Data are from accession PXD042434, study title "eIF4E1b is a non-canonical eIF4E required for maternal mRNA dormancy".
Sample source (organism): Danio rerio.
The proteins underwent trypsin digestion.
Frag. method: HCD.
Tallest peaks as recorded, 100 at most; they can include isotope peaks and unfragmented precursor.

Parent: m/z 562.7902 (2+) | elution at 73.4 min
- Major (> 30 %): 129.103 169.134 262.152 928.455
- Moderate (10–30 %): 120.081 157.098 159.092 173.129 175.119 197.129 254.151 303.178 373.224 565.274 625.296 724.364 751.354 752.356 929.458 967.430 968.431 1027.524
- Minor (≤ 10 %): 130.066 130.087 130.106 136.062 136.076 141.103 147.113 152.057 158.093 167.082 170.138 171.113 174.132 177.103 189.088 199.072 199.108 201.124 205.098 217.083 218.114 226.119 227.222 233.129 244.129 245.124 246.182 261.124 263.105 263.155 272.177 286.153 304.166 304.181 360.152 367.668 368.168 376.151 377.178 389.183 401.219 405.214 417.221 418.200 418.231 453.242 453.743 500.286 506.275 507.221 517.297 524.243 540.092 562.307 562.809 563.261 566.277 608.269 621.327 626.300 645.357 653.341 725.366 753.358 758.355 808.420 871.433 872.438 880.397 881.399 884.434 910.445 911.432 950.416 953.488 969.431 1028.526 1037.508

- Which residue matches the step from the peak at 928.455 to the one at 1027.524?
  Difference 99.069, in line with valine (V) (residue mass 99.068).

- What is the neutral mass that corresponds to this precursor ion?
  First m/z − 1.00728, then × 2: 1123.566 Da.

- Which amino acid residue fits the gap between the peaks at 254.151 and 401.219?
  The spacing of 147.068 matches phenylalanine (F), whose residue mass is 147.068.

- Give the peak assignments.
  y1 +R at 175.12, y2 +S at 262.15, y3 +D at 377.18, y4 +F at 524.24, y5 +T at 625.30, y6 +V at 724.36, y7 +F at 871.43, y8 +G at 928.46, y9 +V at 1027.52, b2 +PV at 197.13, b3 +G at 254.15, b4 +F at 401.22, b5 +V at 500.29, y1-17 at 158.09, y2-17 at 245.12, y3-17 at 360.15, y4-17 at 507.22, y5-17 at 608.27, y8-18 at 910.45, y8-17 at 911.43, a2 at 169.13, a4 at 373.22, int VG-28 at 129.10, int VG at 157.10, int VT-28 at 173.13, int GF-28 at 177.10, int VT at 201.12, int GF at 205.10, int FD at 263.11, int VGF at 304.17, int GFVT at 405.21, Imm-F at 120.08, int VG-28 isotope at 130.11, a2 isotope at 170.14, int VT-28 isotope at 174.13, y2 isotope at 263.16, y5 isotope at 626.30, y6 isotope at 725.37, y7 isotope at 872.44, y8 isotope at 929.46, y9 isotope at 1028.53

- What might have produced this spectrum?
  PVGFVTFDSR
Confidence: 0.99

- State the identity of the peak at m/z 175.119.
  The peak at m/z 175.119 comes from y1, that is, the last residue (R), charge 1+.